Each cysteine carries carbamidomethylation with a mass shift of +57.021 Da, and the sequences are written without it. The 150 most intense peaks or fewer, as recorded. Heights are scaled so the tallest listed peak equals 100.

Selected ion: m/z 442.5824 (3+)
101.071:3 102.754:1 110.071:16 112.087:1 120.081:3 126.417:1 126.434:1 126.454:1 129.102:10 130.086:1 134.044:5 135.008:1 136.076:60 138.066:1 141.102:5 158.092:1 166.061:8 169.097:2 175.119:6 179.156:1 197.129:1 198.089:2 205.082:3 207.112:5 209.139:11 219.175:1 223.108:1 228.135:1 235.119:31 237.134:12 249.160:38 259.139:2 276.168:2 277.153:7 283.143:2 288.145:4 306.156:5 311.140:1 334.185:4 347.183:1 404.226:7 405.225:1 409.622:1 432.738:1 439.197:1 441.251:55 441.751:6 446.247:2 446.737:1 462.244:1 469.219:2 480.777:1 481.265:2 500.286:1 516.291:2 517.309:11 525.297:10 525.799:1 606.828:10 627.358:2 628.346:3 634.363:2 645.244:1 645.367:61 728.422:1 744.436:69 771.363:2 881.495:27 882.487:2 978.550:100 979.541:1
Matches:
#1 LYAPHVQLQTR	99%
Elemental formula: C60H96N18O16 | Calculated mass: 1324.7252 Da | Explained intensity: 80% | Bond coverage: 10 of 10 | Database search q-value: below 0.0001 | Protein match: Dolichol-phosphate mannosyltransferase subunit 1 (SMACR_08577, A0A8S8ZQR8) | Organism: Sordaria macrospora | Measured neutral mass: 1324.725 Da | Order not shown by the fragments: none
Matched peaks:
101.071 → imm. Q
110.071 → imm. H
112.087 → imm. R-NH3
136.076 → imm. Y
141.102 → int(AP-CO)
158.092 → y_1-NH3
169.097 → int(AP)
175.119 → y_1
209.139 → int(HV-CO)
228.135 → int(VQ)
235.119 → int(PH)
237.134 → int(HV)
249.160 → a_2
259.139 → y_2-NH3
276.168 → y_2
277.153 → b_2
306.156 → int(APH)
334.185 → int(PHV)
404.226 → y_3
405.225 → int(APHV)
432.738 → y_7-NH3^2+
462.244 → int(PHVQ)
469.219 → int(YAPH)
480.777 → y_8-H2O^2+
481.265 → y_8-NH3^2+
500.286 → y_4-NH3
516.291 → y_9-H2O^2+
517.309 → y_4
525.297 → y_9^2+
525.799 → y_9^2+ isotope
606.828 → y_10^2+
627.358 → y_5-H2O
628.346 → y_5-NH3
645.367 → y_5
744.436 → y_6
881.495 → y_7
978.550 → y_8

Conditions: Species sampled: Sordaria macrospora. Sample conditions: strain: R19027 (wild type); genotype: wild type; genome: PRJNA391581; material: mycelium; time: 7 days; medium: BMM liquid medium; method: trypsin digestion, pH 8. Digestion: trypsin.